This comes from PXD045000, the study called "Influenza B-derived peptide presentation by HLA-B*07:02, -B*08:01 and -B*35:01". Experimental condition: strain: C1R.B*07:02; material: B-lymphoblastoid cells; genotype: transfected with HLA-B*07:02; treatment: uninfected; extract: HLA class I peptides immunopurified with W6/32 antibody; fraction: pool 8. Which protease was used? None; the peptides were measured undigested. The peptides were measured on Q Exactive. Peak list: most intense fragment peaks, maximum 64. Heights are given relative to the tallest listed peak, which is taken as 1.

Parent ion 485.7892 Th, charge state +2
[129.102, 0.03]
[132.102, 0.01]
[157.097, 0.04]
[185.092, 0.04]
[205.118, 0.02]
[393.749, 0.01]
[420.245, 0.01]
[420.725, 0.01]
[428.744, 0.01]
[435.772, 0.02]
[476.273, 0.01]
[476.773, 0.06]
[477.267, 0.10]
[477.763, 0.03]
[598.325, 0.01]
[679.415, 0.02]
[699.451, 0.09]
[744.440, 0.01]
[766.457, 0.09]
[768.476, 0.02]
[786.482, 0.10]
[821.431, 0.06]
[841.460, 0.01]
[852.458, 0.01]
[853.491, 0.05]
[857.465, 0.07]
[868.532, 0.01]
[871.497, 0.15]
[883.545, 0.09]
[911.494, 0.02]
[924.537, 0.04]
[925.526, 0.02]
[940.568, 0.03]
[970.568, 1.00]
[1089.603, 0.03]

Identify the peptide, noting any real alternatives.
SPSPRLKSV 0.99

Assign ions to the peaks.
970.568 (precursor), 786.482 (y7), 766.457 (b7), 699.451 (y6), 853.491 (b8), 157.097 (a2), 185.092 (b2), 205.118 (y2), 768.476 (y7-H2O), 393.749 (y7++)

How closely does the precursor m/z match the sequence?
Using the theoretical m/z of 485.7876, one obtains an error of +3.2 ppm.